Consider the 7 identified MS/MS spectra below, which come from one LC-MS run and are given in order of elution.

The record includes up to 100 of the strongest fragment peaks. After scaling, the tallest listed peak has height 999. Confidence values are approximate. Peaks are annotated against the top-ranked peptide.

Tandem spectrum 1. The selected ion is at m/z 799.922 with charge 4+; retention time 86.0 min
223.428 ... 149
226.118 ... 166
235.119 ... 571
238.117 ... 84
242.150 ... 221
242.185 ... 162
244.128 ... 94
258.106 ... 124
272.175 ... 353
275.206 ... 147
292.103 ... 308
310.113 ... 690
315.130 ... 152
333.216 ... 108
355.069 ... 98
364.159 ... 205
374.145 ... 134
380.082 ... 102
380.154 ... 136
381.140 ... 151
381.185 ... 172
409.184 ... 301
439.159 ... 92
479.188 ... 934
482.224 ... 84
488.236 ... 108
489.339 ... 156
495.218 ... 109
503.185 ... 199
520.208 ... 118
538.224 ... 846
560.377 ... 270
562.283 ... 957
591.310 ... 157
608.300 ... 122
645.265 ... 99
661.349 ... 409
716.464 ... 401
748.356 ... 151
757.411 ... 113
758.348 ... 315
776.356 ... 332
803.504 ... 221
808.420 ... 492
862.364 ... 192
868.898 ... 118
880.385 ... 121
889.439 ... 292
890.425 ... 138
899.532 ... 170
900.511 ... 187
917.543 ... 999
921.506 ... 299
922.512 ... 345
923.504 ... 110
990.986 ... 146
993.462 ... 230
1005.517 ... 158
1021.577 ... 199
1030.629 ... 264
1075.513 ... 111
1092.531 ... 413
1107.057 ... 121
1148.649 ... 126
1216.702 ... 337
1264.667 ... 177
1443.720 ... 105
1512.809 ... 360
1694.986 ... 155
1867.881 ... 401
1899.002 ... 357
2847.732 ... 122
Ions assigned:
- SGV-H2O internal, 226.118
- PH internal, 235.119
- LK internal, 242.185
- SGV internal, 244.128
- y5-NH3++, 272.175
- y2, 275.206
- b3-H2O, 292.103
- b3, 310.113
- PHE internal, 364.159
- a4, 381.185
- b4, 409.184
- PHED internal, 479.188
- b10-H2O++, 488.236
- y4, 489.339
- b5-H2O, 520.208
- b5, 538.224
- y5, 560.377
- y7, 716.464
- y8, 803.504
- b9-H2O, 862.364
- b17-H2O++, 868.898
- b9, 880.385
- y9-H2O, 899.532
- y9-NH3, 900.511
- y9, 917.543
- b19++, 990.986
- b10, 993.462
- y10, 1030.629
- b11, 1092.531
- y11, 1216.702
- b18, 1867.881
Peptide call: GHDVEPSASLVPHEDPSLLWINSGVATLKK - 99%
Probably co-isolated: LAGEQGETVTFDKVLFVGGDSVK, charge 3, m/z 799.42; its peaks: b3 242.150, y3 333.216, y6 562.283, y7 661.349, y8 808.420, y9 921.506

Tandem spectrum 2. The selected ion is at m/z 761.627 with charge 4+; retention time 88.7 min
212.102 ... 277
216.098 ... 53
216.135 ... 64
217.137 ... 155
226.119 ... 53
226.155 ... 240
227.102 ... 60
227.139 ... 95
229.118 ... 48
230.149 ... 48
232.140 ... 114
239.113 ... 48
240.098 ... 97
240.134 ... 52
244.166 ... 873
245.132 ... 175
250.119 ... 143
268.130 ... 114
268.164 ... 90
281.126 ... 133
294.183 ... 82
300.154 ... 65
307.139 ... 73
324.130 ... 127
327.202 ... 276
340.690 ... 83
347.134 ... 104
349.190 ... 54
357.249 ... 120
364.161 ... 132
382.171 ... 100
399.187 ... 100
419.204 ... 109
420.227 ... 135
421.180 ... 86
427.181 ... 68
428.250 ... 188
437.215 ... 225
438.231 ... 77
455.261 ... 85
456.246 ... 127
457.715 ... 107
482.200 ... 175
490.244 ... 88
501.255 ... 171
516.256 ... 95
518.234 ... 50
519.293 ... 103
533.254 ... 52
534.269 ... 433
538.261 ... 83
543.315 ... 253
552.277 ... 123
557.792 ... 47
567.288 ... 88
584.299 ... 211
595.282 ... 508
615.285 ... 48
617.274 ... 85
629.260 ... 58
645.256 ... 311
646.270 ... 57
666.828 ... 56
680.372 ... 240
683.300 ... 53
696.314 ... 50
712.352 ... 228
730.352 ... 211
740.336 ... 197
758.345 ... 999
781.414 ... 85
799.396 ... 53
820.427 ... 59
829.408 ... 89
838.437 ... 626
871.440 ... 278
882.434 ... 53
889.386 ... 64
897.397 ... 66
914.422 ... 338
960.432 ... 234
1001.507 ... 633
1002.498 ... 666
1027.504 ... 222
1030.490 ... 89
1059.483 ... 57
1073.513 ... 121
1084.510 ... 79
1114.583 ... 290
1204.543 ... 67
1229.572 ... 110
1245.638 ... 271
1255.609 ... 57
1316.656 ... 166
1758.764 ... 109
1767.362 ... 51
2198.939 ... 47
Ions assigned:
- b3, 212.102
- y2-H2O, 226.155
- y2-NH3, 227.139
- y2, 244.166
- GLP internal, 268.164
- b4-H2O, 281.126
- GEI internal, 300.154
- HGE internal, 324.130
- PTK internal, 327.202
- y6++, 340.690
- y3, 357.249
- b5-H2O, 382.171
- HGEI internal, 437.215
- PTKQ internal, 455.261
- PSTGL internal, 456.246
- y9++, 501.255
- y5, 543.315
- b7-H2O, 552.277
- y10++, 557.792
- PTKQE internal, 584.299
- y6, 680.372
- y7, 781.414
- y8-H2O, 820.427
- y15-H2O++, 829.408
- y8, 838.437
- y9, 1001.507
- y10, 1114.583
- y11, 1245.638
- y12, 1316.656
Peptide call: GGPSTGLPTKQEQSDLMAMIYGTHGEIPK - 90%

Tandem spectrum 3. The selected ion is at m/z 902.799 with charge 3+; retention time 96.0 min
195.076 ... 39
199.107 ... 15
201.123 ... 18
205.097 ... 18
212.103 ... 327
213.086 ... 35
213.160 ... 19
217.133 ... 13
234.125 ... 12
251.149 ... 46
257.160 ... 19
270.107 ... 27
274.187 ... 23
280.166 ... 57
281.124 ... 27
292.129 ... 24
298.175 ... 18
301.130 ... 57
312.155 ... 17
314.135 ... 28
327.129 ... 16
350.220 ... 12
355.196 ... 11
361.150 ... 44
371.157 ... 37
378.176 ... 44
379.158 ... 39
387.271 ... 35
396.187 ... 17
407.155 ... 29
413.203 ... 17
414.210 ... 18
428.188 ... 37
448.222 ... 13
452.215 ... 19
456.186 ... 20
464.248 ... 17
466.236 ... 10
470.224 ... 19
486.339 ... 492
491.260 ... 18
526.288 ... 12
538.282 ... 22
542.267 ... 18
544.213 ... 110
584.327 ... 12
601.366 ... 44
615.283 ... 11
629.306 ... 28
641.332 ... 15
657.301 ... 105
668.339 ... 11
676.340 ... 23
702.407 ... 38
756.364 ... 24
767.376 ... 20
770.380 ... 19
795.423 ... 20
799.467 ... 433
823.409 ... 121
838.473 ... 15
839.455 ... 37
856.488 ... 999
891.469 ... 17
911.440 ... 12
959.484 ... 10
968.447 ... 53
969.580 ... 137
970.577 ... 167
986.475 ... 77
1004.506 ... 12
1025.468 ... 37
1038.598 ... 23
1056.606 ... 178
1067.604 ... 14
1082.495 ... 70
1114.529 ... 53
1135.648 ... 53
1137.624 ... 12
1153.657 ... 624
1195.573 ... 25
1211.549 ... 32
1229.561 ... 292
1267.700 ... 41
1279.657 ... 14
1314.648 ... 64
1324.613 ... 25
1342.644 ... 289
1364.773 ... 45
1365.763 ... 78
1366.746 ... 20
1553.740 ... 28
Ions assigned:
- PT internal, 199.107
- SI internal, 201.123
- b2, 205.097
- PN internal, 212.103
- PD internal, 213.086
- VL internal, 213.160
- a3, 234.125
- LH internal, 251.149
- y2-NH3, 257.160
- GPD internal, 270.107
- y2, 274.187
- PSI-H2O internal, 280.166
- YQ internal, 292.129
- PSI internal, 298.175
- HY internal, 301.130
- PDV internal, 312.155
- PTD internal, 314.135
- GGPD internal, 327.129
- VLH internal, 350.220
- PSIG internal, 355.196
- GPTD internal, 371.157
- y3, 387.271
- PNPS internal, 396.187
- YQD internal, 407.155
- PTDV internal, 413.203
- LHY internal, 414.210
- b5-H2O, 456.186
- y4, 486.339
- PTDVL internal, 526.288
- HYQD internal, 544.213
- y5, 601.366
- b11++, 615.283
- b7-H2O, 668.339
- y7, 799.467
- b8, 823.409
- y8-H2O, 838.473
- y8-NH3, 839.455
- y8, 856.488
- y9, 969.580
- y9 isotope, 970.577
- b9, 986.475
- y10-H2O, 1038.598
- y10, 1056.606
- b10, 1114.529
- y11-H2O, 1135.648
- y11, 1153.657
- b11-H2O, 1211.549
- b11, 1229.561
- y12, 1267.700
- a12, 1314.648
- b12, 1342.644
- b14, 1553.740
Peptide call: FGGPDVLHYQDIPNPSIGPTDVLVR - 99%

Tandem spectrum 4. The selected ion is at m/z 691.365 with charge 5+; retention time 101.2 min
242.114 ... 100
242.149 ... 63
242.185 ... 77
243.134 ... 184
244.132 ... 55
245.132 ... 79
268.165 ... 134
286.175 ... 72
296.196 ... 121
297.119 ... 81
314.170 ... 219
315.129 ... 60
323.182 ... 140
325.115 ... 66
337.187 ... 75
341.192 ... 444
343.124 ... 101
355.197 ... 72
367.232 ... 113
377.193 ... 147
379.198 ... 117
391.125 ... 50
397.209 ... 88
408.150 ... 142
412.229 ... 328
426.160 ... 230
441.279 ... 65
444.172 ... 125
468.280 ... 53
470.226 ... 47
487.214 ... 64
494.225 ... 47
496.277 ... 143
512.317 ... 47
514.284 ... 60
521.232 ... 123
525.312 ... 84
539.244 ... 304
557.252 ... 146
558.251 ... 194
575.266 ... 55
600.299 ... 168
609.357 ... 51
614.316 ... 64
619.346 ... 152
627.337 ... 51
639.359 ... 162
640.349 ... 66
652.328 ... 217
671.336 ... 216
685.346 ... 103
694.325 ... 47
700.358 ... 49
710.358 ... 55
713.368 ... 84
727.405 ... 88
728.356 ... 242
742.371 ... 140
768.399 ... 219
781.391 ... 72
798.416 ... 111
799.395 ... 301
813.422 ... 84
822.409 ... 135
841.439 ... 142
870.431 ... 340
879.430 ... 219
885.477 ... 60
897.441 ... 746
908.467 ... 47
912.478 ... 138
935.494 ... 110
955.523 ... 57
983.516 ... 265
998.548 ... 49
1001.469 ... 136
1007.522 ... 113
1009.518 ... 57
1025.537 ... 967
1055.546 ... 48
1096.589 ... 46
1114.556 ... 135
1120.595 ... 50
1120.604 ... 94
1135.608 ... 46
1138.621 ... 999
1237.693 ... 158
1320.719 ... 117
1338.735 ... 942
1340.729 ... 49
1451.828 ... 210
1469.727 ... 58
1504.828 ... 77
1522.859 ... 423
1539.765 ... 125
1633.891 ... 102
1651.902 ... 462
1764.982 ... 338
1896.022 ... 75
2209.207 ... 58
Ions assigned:
- LGA internal, 242.149
- LK internal, 242.185
- LE internal, 243.134
- ML internal, 245.132
- AIT-H2O internal, 268.165
- AIT internal, 286.175
- LEA internal, 314.170
- y3-H2O, 323.182
- y3, 341.192
- b4-H2O, 343.124
- y4, 412.229
- b5-H2O, 444.172
- y5, 525.312
- b6-H2O, 557.252
- b6, 575.266
- y11++, 619.346
- y6, 639.359
- y7, 768.399
- y8-H2O, 879.430
- y8, 897.441
- y9-H2O, 1007.522
- y9, 1025.537
- y10-H2O, 1120.604
- y10, 1138.621
- y11, 1237.693
- y12-H2O, 1320.719
- y12, 1338.735
- y13, 1451.828
- y14, 1522.859
- b17-H2O, 1539.765
- y15-H2O, 1633.891
- y15, 1651.902
- y16, 1764.982
- y17, 1896.022
Peptide call: SDGTTILGADDKAGLAAMLEAITVLKEENIAHGK - 90%

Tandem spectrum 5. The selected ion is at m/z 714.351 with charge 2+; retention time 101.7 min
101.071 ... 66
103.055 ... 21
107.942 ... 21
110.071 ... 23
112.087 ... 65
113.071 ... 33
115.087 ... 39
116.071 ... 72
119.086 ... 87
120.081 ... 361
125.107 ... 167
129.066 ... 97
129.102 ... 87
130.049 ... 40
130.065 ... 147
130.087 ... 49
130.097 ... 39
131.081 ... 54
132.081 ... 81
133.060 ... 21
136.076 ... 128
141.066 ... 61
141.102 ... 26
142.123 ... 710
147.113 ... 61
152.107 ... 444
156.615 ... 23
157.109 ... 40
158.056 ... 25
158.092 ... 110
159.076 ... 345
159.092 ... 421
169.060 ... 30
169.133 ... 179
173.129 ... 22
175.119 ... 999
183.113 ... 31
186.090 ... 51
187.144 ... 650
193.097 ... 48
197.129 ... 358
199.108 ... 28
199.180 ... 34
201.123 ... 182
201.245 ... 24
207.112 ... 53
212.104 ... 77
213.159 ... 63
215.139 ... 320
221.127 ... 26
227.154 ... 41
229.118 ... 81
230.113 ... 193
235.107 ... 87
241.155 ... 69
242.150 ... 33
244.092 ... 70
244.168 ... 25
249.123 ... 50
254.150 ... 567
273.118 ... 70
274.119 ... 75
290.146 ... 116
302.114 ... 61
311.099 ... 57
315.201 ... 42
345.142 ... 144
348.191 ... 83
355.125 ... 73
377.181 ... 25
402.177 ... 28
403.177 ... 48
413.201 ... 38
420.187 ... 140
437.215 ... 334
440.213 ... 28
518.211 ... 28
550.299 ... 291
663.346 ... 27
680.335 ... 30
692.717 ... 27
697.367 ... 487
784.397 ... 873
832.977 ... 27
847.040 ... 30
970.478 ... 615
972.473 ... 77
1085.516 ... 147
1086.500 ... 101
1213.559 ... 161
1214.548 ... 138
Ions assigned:
- GA-CO internal, 101.071
- immonium R-NH3, 112.087
- immonium F, 120.081
- GA internal, 129.066
- TG-CO internal, 131.081
- TG-H2O internal, 141.066
- y1-H2O, 157.109
- y1-NH3, 158.092
- TG internal, 159.076
- immonium W, 159.092
- y1, 175.119
- a2, 187.144
- b2-H2O, 197.129
- SF-CO internal, 207.112
- TGA-H2O internal, 212.104
- b2, 215.139
- TGA internal, 230.113
- SF internal, 235.107
- GAD internal, 244.092
- a3, 244.168
- b3-H2O, 254.150
- y2-NH3, 273.118
- WS internal, 274.119
- y2, 290.146
- DW internal, 302.114
- TGAD internal, 345.142
- SFL internal, 348.191
- y3-NH3, 420.187
- y3, 437.215
- b5-H2O, 440.213
- y4, 550.299
- y5-NH3, 680.335
- y5, 697.367
- y6, 784.397
- y7, 970.478
- y10, 1213.559
Peptide call: LTGADWSFLFDR - 99%

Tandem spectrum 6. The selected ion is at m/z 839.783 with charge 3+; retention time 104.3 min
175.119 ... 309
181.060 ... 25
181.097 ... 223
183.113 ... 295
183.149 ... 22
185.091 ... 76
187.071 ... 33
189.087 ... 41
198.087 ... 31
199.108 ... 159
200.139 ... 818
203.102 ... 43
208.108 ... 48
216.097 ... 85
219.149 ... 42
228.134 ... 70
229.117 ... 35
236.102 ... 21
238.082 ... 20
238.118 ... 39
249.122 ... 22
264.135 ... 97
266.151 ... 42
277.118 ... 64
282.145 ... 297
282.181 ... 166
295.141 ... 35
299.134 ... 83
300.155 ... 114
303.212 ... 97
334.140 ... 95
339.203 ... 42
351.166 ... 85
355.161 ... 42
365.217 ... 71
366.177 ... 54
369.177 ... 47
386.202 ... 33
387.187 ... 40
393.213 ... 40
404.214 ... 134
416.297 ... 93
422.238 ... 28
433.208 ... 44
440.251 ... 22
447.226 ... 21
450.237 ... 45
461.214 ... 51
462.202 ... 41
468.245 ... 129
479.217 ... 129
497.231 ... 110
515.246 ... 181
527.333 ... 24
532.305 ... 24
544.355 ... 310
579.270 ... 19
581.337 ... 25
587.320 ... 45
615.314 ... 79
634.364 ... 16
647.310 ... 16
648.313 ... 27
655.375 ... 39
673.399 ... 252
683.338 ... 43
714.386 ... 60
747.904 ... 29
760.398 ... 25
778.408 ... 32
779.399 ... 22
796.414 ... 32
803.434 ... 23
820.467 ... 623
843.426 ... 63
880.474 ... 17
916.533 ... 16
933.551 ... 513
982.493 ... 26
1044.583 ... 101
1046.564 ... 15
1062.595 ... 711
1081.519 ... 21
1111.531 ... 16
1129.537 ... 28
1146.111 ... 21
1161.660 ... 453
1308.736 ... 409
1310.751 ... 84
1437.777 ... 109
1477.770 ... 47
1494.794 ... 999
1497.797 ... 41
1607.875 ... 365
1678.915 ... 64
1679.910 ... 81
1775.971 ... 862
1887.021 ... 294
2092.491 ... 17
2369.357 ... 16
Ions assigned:
- y1, 175.119
- PT-H2O internal, 181.097
- TT-H2O internal, 185.091
- GE internal, 187.071
- TS internal, 189.087
- SQ-H2O internal, 198.087
- PT internal, 199.108
- a2, 200.139
- TT internal, 203.102
- SQ internal, 216.097
- b2, 228.134
- VE internal, 229.117
- EF-CO internal, 249.122
- EF internal, 277.118
- PTT-H2O internal, 282.145
- PAI internal, 282.181
- PTT internal, 300.155
- y2, 303.212
- GEF internal, 334.140
- PAIG internal, 339.203
- PTTS internal, 387.187
- y3, 416.297
- GEFV internal, 433.208
- IGEF internal, 447.226
- PAIGE internal, 468.245
- PTTSQ internal, 515.246
- y4-NH3, 527.333
- y4, 544.355
- y9++, 581.337
- PAIGEF internal, 615.314
- y5, 673.399
- y12++, 747.904
- y6-NH3, 803.434
- y6, 820.467
- y7-NH3, 916.533
- y7, 933.551
- y8-H2O, 1044.583
- y18++, 1046.564
- y8, 1062.595
- y9, 1161.660
- y10, 1308.736
- y11, 1437.777
- y12-NH3, 1477.770
- y12, 1494.794
- y13, 1607.875
- y14, 1678.915
- y14 isotope, 1679.910
- y15, 1775.971
- y16-NH3, 1887.021
Peptide call: NLPTTSQPAIGEFVELFEQLKR - 99%

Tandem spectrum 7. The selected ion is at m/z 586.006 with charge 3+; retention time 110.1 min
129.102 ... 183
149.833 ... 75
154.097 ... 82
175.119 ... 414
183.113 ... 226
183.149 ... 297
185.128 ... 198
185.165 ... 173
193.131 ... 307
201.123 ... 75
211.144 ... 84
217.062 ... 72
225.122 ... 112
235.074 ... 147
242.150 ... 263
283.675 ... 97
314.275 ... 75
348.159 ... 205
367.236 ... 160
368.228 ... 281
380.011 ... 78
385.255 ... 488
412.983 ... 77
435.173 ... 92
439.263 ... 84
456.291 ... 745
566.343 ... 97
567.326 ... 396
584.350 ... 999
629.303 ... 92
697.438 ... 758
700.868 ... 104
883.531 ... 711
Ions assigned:
- y1, 175.119
- LS-H2O internal, 183.113
- PI-CO internal, 183.149
- y3++, 193.131
- LS internal, 201.123
- PI internal, 211.144
- SM[Oxidation]-H2O internal, 217.062
- SM[Oxidation] internal, 235.074
- LQ internal, 242.150
- LSM[Oxidation] internal, 348.159
- y3-NH3, 368.228
- y3, 385.255
- y4-NH3, 439.263
- y4, 456.291
- y5-NH3, 567.326
- y5, 584.350
- y6, 697.438
- y8, 883.531
Peptide call: EGLLSM[Oxidation]LLSVLQAPIR - 90%

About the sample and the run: Biological source: Priestia megaterium NBRC 15308 = ATCC 14581. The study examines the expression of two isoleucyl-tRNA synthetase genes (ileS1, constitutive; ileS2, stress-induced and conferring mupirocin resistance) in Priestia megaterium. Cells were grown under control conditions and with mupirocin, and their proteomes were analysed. Recorded for this sample: strain: NBRC 15308 (ATCC 14581). The peptides come from proteins digested with trypsin. Instrument for these spectra: Q Exactive.